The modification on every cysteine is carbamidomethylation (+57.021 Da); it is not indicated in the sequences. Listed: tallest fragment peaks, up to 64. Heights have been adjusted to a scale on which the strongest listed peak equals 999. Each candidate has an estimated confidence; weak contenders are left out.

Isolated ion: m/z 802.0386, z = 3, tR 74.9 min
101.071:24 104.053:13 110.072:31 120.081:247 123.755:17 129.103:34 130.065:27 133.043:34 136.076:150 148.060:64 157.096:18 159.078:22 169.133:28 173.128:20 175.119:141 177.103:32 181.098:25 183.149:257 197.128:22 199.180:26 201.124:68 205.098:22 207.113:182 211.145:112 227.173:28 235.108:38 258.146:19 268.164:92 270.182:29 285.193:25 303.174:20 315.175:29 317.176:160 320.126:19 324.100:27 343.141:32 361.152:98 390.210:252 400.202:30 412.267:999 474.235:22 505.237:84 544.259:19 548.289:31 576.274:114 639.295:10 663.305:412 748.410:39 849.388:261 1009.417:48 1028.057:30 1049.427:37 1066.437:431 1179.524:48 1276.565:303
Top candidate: SFSGIYCSLLPLGCWSADSQR
How sure: 0.99
Modifications: only the fixed ones; Error: -2.0 ppm; Share of listed intensity explained: 66%; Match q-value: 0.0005; From protein: Acylamino-acid-releasing enzyme (Apeh, Q8R146); Residues: 355-375; Organism: Mus musculus; Neutral mass: 2403.094 Da
Peak labels: immonium Q at 101.071 | immonium F at 120.081 | immonium C(cam) at 133.043 | immonium Y at 136.076 | internal SA at 159.078 | internal SL-CO at 173.128 | y1 at 175.119 | internal LP-CO at 183.149 | internal LL-CO at 199.180 | internal SL at 201.124 | a2 at 207.113 | internal LP at 211.145 | internal LL at 227.173 | b2 at 235.108 | internal SGI at 258.146 | internal PLG at 268.164 | internal YC at 324.100 | b4-H2O at 361.152 | y3 at 390.210 | b5-H2O at 474.235 | y4 at 505.237 | y5 at 576.274 | y6 at 663.305 | y7 at 849.388 | y8 at 1009.417 | y9 at 1066.437 | y10 at 1179.524 | y11 at 1276.565

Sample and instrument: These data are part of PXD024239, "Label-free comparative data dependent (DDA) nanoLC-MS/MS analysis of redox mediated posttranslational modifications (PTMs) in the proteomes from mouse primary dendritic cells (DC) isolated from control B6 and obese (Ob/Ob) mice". Sample species: Mus musculus. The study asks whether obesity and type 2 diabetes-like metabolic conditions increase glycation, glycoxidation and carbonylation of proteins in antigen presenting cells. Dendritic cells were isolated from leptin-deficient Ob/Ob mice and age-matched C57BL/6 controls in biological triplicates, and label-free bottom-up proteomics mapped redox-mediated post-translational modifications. Enzyme used for proteolysis: trypsin. These spectra were measured on Q Exactive HF.